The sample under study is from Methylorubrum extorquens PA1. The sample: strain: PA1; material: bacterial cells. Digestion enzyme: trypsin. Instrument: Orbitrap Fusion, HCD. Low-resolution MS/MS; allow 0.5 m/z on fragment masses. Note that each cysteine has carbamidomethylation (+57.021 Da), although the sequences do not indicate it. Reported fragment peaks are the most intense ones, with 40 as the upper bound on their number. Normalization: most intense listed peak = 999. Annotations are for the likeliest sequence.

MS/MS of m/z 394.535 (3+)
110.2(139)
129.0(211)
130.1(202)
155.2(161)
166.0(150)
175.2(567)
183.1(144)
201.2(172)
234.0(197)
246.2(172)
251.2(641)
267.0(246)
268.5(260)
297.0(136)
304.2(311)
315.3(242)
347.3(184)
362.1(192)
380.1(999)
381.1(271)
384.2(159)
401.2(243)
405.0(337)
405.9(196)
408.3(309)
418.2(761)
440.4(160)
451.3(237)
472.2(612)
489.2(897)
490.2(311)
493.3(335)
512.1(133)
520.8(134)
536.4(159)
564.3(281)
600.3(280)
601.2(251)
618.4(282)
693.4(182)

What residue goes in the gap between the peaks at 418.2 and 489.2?
Peak-to-peak difference 71.0; matches alanine (A), residue mass 71.0.

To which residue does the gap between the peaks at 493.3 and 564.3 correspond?
Observed 71.0, residue mass 71.0, matched to alanine (A).

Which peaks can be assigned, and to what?
175.2 is y1 +R | 304.2 is y2 +E | 418.2 is y3 +N | 489.2 is y4 +A | 618.4 is y5 +E | 251.2 is b2 +LH | 380.1 is b3 +E | 493.3 is b4 +L | 564.3 is b5 +A | 693.4 is b6 +E | 347.3 is b6 2+ | 401.2 is y3-NH3 | 110.2 is immonium H | 381.1 is b3 iso1 | 490.2 is y4 iso1

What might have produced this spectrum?
LHELAEANER
Estimated probability: 0.99
Lower-ranked matches: none

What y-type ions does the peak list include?
y1, y2, y3, y4 and y5.